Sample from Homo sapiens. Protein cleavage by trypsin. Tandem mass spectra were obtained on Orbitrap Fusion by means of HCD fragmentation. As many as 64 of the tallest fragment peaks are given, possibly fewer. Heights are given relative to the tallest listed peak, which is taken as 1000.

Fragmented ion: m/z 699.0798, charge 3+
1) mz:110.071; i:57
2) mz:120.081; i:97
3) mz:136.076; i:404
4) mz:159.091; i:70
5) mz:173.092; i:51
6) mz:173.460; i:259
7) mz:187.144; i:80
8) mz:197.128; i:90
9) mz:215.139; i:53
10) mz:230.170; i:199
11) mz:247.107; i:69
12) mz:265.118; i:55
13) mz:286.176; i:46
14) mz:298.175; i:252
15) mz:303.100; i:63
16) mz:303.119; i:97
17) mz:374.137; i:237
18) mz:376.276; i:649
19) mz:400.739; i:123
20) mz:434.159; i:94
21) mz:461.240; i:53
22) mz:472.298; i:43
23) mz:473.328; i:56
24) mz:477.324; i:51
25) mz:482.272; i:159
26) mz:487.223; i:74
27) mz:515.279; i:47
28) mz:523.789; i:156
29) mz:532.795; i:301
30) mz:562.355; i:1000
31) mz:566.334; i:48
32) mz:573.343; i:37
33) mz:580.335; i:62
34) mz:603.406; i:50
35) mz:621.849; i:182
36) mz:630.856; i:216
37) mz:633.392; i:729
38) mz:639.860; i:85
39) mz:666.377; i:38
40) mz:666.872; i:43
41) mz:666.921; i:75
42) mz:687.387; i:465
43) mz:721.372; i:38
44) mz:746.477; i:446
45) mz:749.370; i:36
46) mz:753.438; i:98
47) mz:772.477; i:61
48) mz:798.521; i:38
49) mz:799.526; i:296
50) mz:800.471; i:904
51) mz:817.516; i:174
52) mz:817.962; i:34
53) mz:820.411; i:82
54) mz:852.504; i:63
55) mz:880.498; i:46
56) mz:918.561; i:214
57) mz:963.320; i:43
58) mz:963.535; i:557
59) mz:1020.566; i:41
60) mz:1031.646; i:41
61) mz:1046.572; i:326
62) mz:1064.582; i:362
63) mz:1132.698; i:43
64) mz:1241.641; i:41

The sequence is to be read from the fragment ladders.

The precursor appears at m/z 699.0798 with charge 3+; its neutral mass is 2094.218 Da.

y ions, from the C-terminus, starting at water plus a proton (19.018):
y1 376.276: +357.258 = K(+229.16)
y2 562.355: +186.079 = W
y3 633.392: +71.037 = A
y4 746.477: +113.085 = L/I
y5 817.516: +71.039 = A
y6 918.561: +101.045 = T
y7 1031.646: +113.085 = L/I
y8 1132.698: +101.052 = T
The gap from the last y ion to the whole peptide (MH+) is 962.53, which corresponds to an unassigned stretch

We read the b series from the N-terminus, starting from a proton (1.007):
b2 472.298: +471.291 = possibly E + L/I, after taking off the terminal +229.16
b3 573.343: +101.045 = T
b4 687.387: +114.044 = N
b5 800.471: +113.084 = L/I
b6 963.535: +163.064 = Y
b7 1064.582: +101.047 = T

Together the steps give {471.291}TNLYTLTALAWK[TMT6plex], with each open stretch written as its mass. Read L as L or I.

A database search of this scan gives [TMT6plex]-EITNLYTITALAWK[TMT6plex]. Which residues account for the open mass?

471.291 Da is [TMT6plex]-EI, whose residues add up to 471.290.
Its calculated mass is 2094.213 Da, and the precursor gives 2094.218.

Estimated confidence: 99%
Labelled peaks:
376.276	y_1
562.355	y_2
633.392	y_3
746.477	y_4
817.516	y_5
918.561	y_6
1031.646	y_7
1132.698	y_8
472.298	b_2
573.343	b_3
687.387	b_4
800.471	b_5
963.535	b_6
1064.582	b_7
753.438	y_11-NH3(2+)
1046.572	b_7-H2O
772.477	a_5
173.092	int. TA
187.144	int. IT-CO
197.128	int. IT-H2O
215.139	int. IT
247.107	int. YT-H2O
265.118	int. YT
286.176	int. ITA
136.076	immonium Y
159.091	immonium W
230.170	whole tag